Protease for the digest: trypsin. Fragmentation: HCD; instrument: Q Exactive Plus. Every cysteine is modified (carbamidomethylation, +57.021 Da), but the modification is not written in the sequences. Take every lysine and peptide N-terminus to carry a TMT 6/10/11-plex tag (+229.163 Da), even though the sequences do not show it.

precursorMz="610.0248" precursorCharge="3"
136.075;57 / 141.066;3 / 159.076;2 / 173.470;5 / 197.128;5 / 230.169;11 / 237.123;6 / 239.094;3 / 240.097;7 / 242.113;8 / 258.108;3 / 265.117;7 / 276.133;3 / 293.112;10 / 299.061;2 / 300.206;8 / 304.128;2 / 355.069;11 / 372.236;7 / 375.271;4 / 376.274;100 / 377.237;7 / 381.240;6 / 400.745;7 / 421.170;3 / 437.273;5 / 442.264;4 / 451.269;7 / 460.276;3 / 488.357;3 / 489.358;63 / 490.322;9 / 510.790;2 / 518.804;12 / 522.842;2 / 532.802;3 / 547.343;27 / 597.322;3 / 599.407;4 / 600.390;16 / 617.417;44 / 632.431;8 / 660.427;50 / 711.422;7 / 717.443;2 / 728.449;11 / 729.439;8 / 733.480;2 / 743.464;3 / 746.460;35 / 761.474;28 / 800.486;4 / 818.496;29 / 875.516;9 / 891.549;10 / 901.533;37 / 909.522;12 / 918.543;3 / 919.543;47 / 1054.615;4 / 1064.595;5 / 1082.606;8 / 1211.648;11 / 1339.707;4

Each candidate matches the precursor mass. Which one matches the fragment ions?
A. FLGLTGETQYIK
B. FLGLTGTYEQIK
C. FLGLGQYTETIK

B; FLGLTGTYEQIK. Matched fragment ions of the b and y series: 9 for A, 15 for B and 8 for C.

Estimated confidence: high, 99%
Ion assignments: 376.274 is y1; 489.358 is y2; 617.417 is y3; 746.460 is y4; 909.522 is y5; 377.237 is b1; 490.322 is b2; 547.343 is b3; 660.427 is b4; 761.474 is b5; 818.496 is b6; 919.543 is b7; 1082.606 is b8; 1211.648 is b9; 1339.707 is b10; 599.407 is y3-H2O; 600.390 is y3-NH3; 728.449 is y4-H2O; 729.439 is y4-NH3; 743.464 is b5-H2O; 800.486 is b6-H2O; 901.533 is b7-H2O; 1064.595 is b8-H2O; 632.431 is a4; 733.480 is a5; 891.549 is a7; 1054.615 is a8; 141.066 is internal-TG-H2O; 159.076 is internal-TG; 237.123 is internal-TY-CO; 240.097 is internal-EQ-H2O; 258.108 is internal-EQ; 265.117 is internal-TY; 293.112 is internal-YE; 421.170 is internal-YEQ; 136.075 is Imm-Y; 230.169 is cleaved tag